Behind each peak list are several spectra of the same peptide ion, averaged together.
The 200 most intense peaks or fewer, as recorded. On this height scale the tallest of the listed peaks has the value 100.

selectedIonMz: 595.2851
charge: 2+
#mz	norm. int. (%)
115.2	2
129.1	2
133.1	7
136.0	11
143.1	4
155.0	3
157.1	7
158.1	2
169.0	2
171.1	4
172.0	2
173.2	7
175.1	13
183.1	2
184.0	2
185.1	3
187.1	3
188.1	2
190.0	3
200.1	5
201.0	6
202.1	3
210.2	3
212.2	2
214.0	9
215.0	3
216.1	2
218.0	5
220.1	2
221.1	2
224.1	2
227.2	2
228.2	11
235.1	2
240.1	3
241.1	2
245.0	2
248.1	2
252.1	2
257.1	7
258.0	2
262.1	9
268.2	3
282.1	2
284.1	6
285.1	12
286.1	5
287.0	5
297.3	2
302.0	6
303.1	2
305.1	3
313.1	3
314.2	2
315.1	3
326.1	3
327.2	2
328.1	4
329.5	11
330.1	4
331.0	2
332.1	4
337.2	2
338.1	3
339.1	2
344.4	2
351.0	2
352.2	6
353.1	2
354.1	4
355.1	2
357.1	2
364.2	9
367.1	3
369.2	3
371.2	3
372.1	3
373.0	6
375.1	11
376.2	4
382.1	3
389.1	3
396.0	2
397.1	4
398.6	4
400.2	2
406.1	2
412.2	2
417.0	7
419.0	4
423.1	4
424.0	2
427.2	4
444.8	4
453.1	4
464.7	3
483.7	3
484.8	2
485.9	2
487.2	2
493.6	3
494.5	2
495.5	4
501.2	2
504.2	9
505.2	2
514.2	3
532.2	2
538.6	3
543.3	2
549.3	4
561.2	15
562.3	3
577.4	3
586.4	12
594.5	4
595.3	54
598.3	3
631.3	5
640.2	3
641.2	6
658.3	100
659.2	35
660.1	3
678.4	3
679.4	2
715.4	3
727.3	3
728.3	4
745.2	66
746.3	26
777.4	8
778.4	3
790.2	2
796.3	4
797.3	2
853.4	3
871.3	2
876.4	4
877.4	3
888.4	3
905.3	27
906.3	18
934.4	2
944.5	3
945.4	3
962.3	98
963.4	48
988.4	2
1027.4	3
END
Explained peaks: 175.1 y1, 200.1 a3, 228.2 b3, 257.1 a4, 262.1 y2, 285.1 b4, 329.5 y6^2, 364.2 y7-H2O^2, 375.1 y3, 376.2 y3 isotope, 427.2 b5-H2O, 487.2 y4-NH3, 504.2 y4, 505.2 y4 isotope, 532.2 b6, 561.2 y5, 562.3 y5 isotope, 586.4 precursor-H2O^2, 640.2 y6-H2O, 641.2 y6-NH3, 658.3 y6, 659.2 y6 isotope, 727.3 y7-H2O, 728.3 y7-NH3, 745.2 y7, 746.3 y7 isotope, 905.3 y8, 906.3 y8 isotope, 962.3 y9, 963.4 y9 isotope
Matches:
  GGIGC(+57.02)SPGELSR (firm)
Modified residues: carbamidomethylation on C5; Formula: C47H80N16O18S; Calculated monoisotopic mass: 1188.5557 Da; Intensity explained: 57%; Stretches of unproven order: G1-I3

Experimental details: The sample analysed here came from Zea mays. Acquired with HCD fragmentation. MS2 resolution: low (0.5 m/z tolerance).